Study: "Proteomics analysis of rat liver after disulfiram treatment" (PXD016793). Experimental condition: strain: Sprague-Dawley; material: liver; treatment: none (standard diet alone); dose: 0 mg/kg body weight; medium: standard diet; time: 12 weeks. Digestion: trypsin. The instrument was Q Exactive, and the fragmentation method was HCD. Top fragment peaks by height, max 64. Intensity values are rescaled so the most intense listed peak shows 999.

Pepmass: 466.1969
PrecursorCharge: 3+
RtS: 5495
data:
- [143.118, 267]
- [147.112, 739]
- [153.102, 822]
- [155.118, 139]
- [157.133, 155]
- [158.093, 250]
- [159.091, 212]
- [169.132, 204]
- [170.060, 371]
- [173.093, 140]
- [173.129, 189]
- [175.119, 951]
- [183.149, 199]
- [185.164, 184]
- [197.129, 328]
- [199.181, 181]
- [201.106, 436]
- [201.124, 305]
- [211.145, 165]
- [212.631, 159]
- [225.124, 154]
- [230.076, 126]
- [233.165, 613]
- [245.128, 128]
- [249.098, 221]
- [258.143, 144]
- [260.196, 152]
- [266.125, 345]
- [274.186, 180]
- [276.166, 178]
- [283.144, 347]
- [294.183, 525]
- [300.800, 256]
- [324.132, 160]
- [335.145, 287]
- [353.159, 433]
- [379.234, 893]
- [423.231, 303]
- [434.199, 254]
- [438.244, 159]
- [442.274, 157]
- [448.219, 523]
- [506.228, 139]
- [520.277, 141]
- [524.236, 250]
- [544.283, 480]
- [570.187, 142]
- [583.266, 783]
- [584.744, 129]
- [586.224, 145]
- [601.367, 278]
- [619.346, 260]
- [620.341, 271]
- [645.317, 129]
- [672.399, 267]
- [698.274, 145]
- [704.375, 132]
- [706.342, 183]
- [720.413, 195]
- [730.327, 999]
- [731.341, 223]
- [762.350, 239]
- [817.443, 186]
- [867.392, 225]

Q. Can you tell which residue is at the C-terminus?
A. Arginine [R].

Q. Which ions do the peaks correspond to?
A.
| m/z | ion |
|---|---|
| 158.093 | y1-NH3 |
| 175.119 | y1 |
| 201.106 | a2 |
| 276.166 | y2 |
| 324.132 | int. GEH |
| 423.231 | y3 |
| 434.199 | y6^2 |
| 583.266 | y4 |
| 584.744 | y9^2 |
| 730.327 | y5 |
| 867.392 | y6 |

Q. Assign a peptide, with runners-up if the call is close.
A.
* PMDGEHFC[Carbamidomethyl]FTR, 0.99

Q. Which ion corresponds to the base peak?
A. Ion y5 is the peak at m/z 730.327: the last 5 residues (FCFTR), charge 1+.

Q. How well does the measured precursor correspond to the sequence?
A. Referenced to the computed m/z of 466.1973, the error is -0.8 ppm.

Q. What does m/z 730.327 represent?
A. mz=730.327; ion=y5; description=the last 5 residues (FCFTR), charge 1+